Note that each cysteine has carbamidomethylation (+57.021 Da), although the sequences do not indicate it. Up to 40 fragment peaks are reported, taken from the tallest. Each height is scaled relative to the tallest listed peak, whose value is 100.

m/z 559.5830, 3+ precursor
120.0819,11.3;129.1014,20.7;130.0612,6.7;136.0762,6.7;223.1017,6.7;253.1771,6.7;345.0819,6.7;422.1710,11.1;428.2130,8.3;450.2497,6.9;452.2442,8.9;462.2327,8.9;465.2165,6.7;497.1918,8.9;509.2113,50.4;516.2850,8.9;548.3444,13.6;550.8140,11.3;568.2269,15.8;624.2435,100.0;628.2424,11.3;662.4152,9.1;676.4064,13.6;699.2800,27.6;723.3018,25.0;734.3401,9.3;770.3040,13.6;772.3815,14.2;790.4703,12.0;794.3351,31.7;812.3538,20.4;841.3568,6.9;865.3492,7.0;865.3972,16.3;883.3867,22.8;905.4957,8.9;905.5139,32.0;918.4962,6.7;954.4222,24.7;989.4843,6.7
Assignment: ATHEEMLAAVDSCSR [99%]
Molecular formula: C66H109N21O26S2
Calculated monoisotopic mass: 1675.7294 Da
Error: -1.3 ppm
Backbone bonds with an ion: 8 of 14
Observed mass: 1675.727 Da
Residues whose order the peaks leave open: A1-E5, C13-R15
Peak labels: 624.2435 is y5; 509.2113 is y4; 794.3351 is y7; 699.2800 is b6; 723.3018 is y6; 954.4222 is b9; 883.3867 is b8; 812.3538 is b7; 865.3972 is y8; 568.2269 is b5; 422.1710 is y3; 497.1918 is THEE internal

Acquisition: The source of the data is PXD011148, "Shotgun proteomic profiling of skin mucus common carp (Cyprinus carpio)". Taxonomy: Cyprinus carpio. Sample conditions: material: skin mucus; treatment: non-exposed control; group: non-exposed control. Digestion protease: trypsin. Measured on TripleTOF 5600.